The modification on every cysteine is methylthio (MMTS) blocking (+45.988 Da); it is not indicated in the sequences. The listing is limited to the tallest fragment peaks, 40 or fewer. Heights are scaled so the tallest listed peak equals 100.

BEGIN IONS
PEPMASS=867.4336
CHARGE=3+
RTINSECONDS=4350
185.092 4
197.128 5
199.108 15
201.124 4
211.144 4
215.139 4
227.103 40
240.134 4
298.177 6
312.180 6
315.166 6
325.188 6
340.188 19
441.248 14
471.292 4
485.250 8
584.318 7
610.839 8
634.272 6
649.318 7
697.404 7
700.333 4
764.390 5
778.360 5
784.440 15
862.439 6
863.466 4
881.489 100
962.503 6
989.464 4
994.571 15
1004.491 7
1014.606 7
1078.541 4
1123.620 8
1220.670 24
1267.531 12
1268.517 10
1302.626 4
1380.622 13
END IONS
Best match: TSDEGIEKEYDLPELPSLVFYR
Match confidence: 90%
Runners-up: none
Chemical formula: C118H178N26O40
Monoisotopic mass: 2599.2694 Da
Precursor error: +3.7 ppm
Explained intensity: 78%
Backbone bonds with an ion: 9 of 21
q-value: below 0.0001
Source protein: Uncharacterized protein LOC103525042 (LOC103525042, A0A1S4ET08)
Protein's organism: Diaphorina citri
Neutral mass: 2599.279 Da
Residues the ladder does not order: T1-D11, F20-R22
What each peak is:
ion	m/z
PS internal	185.092
PE-CO internal	199.108
SL internal	201.124
LP internal	211.144
PE internal	227.103
LPS internal	298.177
LPE internal	340.188
y7 2+	441.248
y3	485.250
y4	584.318
y10 2+	610.839
b11 2+	634.272
y5	697.404
y6	784.440
y14-NH3 2+	862.439
y7-H2O	863.466
y7	881.489
y8	994.571
y9	1123.620
y10	1220.670
b11	1267.531
b12	1380.622

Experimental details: Sample: Diaphorina citri. The study compares protein profiles of blue and non-blue (gray and yellow) color morphs of the Asian citrus psyllid, which differ in flight capacity and in how efficiently they transmit the Huanglongbing-associated bacterium. It also asks how infection with that bacterium changes the abundance of immunity-related proteins in each morph. Peptides were produced with trypsin as the protease. Spectra were acquired on Q Exactive.